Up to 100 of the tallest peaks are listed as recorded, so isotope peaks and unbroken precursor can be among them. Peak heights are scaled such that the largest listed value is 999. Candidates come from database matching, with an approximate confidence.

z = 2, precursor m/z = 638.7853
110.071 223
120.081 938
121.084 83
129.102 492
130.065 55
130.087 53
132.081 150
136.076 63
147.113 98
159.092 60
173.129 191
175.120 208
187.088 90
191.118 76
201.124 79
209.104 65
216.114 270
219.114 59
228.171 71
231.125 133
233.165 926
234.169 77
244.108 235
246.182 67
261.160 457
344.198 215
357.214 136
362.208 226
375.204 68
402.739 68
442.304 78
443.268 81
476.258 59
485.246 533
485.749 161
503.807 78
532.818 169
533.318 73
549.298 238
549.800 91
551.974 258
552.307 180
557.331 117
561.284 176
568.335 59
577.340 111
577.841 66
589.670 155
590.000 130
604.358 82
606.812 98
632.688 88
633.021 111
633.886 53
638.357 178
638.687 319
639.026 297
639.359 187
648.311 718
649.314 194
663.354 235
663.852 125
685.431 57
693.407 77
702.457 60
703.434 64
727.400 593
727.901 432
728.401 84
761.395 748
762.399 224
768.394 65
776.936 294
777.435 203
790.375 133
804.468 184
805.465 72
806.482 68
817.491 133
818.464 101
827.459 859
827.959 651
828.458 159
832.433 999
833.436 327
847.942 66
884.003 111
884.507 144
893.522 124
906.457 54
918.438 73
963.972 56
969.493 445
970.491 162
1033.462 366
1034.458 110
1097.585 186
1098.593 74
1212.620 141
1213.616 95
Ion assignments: 129.10 -> y1-H2O; 130.09 -> y1-NH3; 147.11 -> y1; 159.09 -> imm(W); 216.11 -> a2; 228.17 -> y2-H2O; 244.11 -> b2; 246.18 -> y2; 357.21 -> y3-H2O; 790.38 -> y6; 918.44 -> y7; 1033.46 -> y8; 1034.46 -> y8 isotope
Possible peptides:
1. GWDQNDWEVK (0.90)
PTMs: none; Elemental formula: C57H77N15O19; Error: +3.2 ppm; Explained intensity: 11%; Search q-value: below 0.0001; Protein: Amidohydrolase 3 (Celly_2288, F0RGB7); Organism: Cellulophaga lytica; Precursor neutral mass: 1275.556 Da; Stretches of unproven order: G1-W2, N5-E8
Likely interfering peptide: FLTVKLDKHAISWAER/3 at m/z 638.69, with 175.12 -> y1; 261.16 -> b2; 362.21 -> b3; 561.28 -> y4; 648.31 -> y5; 702.46 -> b6; 761.40 -> y6; 832.43 -> y7; 969.49 -> y8; 1097.59 -> y9; 1212.62 -> y10

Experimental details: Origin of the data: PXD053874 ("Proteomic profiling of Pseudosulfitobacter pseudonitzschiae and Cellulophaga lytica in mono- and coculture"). Organisms in this study: Cellulophaga lytica and Pseudosulfitobacter pseudonitzschiae. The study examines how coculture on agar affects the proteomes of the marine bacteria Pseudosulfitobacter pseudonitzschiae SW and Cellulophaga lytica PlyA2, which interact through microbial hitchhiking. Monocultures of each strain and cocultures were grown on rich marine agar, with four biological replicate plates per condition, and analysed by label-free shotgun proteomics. Cleaved with trypsin. Spectra were recorded on Orbitrap Exploris 480 using HCD fragmentation.